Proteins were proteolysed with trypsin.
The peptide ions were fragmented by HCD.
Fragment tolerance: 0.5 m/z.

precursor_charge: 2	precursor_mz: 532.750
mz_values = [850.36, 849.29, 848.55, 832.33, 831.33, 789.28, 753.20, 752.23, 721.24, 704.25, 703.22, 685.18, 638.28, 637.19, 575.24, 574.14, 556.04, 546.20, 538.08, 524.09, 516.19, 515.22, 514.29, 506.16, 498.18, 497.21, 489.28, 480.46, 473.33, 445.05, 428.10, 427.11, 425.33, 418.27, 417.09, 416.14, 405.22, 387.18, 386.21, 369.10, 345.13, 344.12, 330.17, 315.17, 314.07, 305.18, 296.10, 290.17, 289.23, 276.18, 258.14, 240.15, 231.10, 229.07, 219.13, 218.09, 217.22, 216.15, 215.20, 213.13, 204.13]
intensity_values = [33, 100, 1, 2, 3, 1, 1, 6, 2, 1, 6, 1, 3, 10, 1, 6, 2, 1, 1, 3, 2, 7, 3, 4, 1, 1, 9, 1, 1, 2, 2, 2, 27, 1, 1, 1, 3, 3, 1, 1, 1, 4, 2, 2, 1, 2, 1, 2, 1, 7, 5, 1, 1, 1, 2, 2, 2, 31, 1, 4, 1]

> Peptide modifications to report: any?
No.

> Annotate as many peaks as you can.
276.18 -> y2+ | 405.22 -> y3+ | 506.16 -> y4+ | 637.19 -> y5+ | 752.23 -> y6+ | 849.29 -> y7+ | 425.33 -> y7++ | 489.28 -> y8++ | 216.15 -> b2+ | 258.14 -> y2-H2O+ | 387.18 -> y3-H2O+ | 831.33 -> y7-H2O+ | 638.28 -> y5+ isotope | 753.20 -> y6+ isotope | 832.33 -> y7-H2O+ isotope | 850.36 -> y7+ isotope

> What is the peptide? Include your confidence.
SKPDMTEEK
Posterior probability: 99%

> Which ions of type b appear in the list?
b2.

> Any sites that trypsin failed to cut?
Missed cleavages: none.

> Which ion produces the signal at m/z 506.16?
Ion y4+ is the peak at m/z 506.16: the last 4 residues (TEEK), charge 1+.

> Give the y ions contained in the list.
y2, y3, y4, y5, y6, y7 and y8.